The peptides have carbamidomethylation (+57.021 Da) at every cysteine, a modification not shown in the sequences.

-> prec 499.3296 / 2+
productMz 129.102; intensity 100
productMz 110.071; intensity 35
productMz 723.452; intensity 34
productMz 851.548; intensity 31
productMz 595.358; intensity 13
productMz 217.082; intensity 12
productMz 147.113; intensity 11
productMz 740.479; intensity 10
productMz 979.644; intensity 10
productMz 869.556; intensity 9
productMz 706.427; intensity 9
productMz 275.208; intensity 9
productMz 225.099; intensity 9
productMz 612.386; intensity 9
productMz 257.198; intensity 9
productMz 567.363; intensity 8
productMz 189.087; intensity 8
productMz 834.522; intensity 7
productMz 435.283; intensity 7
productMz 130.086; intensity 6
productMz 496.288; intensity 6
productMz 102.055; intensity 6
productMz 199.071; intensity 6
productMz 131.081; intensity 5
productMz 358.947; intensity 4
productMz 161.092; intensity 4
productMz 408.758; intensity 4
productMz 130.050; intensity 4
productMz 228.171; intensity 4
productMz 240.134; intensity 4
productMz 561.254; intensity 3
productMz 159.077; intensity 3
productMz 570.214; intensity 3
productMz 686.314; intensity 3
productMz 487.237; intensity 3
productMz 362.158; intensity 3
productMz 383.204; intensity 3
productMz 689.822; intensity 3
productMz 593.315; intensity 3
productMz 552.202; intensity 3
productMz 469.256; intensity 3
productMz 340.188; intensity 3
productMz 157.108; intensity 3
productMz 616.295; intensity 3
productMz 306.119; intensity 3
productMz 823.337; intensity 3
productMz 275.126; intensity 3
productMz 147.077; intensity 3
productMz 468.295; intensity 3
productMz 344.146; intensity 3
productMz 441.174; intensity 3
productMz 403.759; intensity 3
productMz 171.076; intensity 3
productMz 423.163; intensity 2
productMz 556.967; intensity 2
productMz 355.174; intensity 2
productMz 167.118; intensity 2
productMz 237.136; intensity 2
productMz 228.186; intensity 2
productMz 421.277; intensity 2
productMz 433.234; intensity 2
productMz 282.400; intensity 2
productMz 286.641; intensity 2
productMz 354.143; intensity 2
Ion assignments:
147.113  y1
275.208  y2
421.277  y7++
383.204  b3
496.288  b4
595.358  b5
723.452  b6
851.548  b7
129.102  y1-H2O
130.086  y1-NH3
257.198  y2-H2O
237.136  b2-NH3
240.134  b4-NH3++
706.427  b6-NH3
834.522  b7-NH3
468.295  a4
567.363  a5
340.188  internal PEI
102.055  Imm-E
Suggested sequence: RPEIVKKK
Est. probability: 99%
Mass error: +0.2 ppm | Matched intensity: 55% | Backbone bonds with an ion: 6 of 7 | Taxon: Caenorhabditis elegans | Neutral mass: 996.645 Da | Peptide ends: one end was not made by the enzyme | Order taken from the database: P2-E3

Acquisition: The sample originates from Caenorhabditis elegans. Sample details: strain: syp-4::ha(ie29); gfp::cosa-1(meIs8); genotype: HA-tagged SYP-4, GFP-tagged COSA-1; material: meiotic nuclei from germline; time: young adult (48 hours after L1); medium: peptone-enriched nematode growth medium with E. coli OP50; treatment: bait: anti-HA antibody (SYP-4::HA); extract: anti-HA immunoprecipitation, in-gel digestion. Protease used: chymotrypsin.